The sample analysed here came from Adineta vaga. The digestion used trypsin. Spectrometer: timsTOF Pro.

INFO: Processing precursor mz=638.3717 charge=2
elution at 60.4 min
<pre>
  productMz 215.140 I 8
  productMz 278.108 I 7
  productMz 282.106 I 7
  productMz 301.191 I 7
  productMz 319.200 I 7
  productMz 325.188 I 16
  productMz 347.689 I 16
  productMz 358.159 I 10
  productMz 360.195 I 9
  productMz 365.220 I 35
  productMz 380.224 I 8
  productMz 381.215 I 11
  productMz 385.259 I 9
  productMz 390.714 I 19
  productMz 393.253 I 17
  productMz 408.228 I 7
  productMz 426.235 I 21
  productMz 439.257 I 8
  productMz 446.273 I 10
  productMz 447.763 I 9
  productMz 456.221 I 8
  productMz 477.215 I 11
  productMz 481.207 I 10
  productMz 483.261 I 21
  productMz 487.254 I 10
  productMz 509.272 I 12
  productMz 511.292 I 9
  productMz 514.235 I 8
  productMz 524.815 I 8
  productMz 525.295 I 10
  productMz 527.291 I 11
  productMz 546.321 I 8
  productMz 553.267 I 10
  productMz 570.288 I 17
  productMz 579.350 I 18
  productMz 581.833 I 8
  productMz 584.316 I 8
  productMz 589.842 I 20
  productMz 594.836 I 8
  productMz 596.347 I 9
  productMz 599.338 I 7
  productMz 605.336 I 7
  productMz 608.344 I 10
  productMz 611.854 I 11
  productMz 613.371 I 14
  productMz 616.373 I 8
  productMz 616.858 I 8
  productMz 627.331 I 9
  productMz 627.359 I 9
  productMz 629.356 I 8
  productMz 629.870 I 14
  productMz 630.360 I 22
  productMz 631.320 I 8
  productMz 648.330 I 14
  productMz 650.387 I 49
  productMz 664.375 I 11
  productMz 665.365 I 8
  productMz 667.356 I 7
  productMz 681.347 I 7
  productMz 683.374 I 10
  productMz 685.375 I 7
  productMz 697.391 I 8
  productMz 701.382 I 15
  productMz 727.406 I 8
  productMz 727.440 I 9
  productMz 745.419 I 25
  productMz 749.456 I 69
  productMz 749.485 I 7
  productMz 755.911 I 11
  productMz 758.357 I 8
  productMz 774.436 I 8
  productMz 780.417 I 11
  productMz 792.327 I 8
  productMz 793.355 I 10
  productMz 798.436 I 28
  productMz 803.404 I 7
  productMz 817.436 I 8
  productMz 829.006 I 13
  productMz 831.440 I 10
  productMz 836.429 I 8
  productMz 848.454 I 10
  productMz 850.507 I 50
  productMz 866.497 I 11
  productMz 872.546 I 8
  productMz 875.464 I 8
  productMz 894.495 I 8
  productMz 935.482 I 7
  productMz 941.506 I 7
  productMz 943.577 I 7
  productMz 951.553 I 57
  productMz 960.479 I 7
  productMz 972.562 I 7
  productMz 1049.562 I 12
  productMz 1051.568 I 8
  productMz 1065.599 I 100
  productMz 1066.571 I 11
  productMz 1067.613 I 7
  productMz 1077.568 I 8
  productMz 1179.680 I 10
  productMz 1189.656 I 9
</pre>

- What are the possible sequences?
    PINTTVATLFAK	99%

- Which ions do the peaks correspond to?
  y3 365.220
y5 579.350
y6 650.387
y7 749.456
y8 850.507
y9 951.553
y10 1065.599
y11 2+ 589.842
b3 325.188
b4 426.235
b5 527.291
b7 697.391
b8 798.436
b4-H2O 408.228
b5-H2O 509.272
b6-H2O 608.344
b8-H2O 780.417
b9-NH3 894.495
int(TL) 215.140

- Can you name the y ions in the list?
  y3, y5, y6, y7, y8, y9, y10 and y11.

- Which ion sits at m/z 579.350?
  m/z 579.350: y5, the last 5 residues (TLFAK), charge 1+.

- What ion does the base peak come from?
  m/z 1065.599: y10, the last 10 residues (NTTVATLFAK), charge 1+.

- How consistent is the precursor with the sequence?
  m/z calculated: 638.3690. Resulting error: +4.2 ppm.